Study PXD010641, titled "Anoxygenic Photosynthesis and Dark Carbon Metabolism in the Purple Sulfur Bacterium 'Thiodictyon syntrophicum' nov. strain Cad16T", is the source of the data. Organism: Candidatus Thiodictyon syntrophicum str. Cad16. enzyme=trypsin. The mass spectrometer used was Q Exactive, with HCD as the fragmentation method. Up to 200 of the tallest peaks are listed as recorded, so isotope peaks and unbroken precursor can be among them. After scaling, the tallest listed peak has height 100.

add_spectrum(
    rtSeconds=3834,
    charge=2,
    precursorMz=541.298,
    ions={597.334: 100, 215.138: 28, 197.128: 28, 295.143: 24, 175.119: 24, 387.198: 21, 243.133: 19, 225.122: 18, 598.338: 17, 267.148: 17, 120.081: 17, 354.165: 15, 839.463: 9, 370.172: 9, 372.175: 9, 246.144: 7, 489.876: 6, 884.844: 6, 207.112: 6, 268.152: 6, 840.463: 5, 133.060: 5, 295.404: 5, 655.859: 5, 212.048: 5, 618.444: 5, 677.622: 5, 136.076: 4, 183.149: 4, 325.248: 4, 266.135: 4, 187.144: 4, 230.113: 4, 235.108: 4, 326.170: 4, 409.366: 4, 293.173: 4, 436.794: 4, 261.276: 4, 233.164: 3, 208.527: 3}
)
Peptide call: EIEIPIPDR, 99%
Modified residues: none; Explained intensity: 59%; Bonds covered: 5 of 8; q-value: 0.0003; From protein: AAA family ATPase (THSYN_11765, A0A2K8U7N7); Location: 346-354
Fragment ions:
175.12	y(1)+
387.20	y(3)+
597.33	y(5)+
839.46	y(7)+
243.13	b(2)+
372.18	b(3)+
370.17	y(3)-NH3+
225.12	b(2)-H2O+
354.17	b(3)-H2O+
215.14	a(2)+
326.17	internal IPD
598.34	y(5)+ isotope
840.46	y(7)+ isotope